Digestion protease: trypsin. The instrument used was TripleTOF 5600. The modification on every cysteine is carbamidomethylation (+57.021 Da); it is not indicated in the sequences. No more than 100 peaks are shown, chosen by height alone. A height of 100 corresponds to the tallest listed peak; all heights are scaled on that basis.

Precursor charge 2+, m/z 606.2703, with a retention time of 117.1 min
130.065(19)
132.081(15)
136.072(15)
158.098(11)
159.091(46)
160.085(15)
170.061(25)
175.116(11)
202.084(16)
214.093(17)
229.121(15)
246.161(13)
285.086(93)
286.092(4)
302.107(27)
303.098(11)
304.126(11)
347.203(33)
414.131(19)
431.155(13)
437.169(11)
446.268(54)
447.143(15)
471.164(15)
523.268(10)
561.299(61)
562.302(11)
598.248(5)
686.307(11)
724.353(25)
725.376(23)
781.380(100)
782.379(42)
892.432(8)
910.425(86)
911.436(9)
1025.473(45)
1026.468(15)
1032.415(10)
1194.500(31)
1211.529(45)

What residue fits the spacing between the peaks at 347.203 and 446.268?
A residue mass of 99.068, that of valine (V), matches the observed gap of 99.065.

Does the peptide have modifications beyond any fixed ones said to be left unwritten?
Negative.

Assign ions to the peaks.
175.116: y1 +R
347.203: y3 +TA
446.268: y4 +V
561.299: y5 +D
724.353: y6 +Y
781.380: y7 +G
910.425: y8 +E
302.107: b2 +WD
431.155: b3 +E
1211.529: precursor
136.072: immonium Y
159.091: immonium W
562.302: y5 isotope
782.379: y7 isotope
911.436: y8 isotope

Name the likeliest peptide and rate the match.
{"WDEGYDVTAR": "99%"}

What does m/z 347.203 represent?
m/z 347.203 is labelled y3, which refers to the last 3 residues (TAR), charge 1+.

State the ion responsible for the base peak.
That's y7 at m/z 781.380, in other words the last 7 residues (GYDVTAR), charge 1+.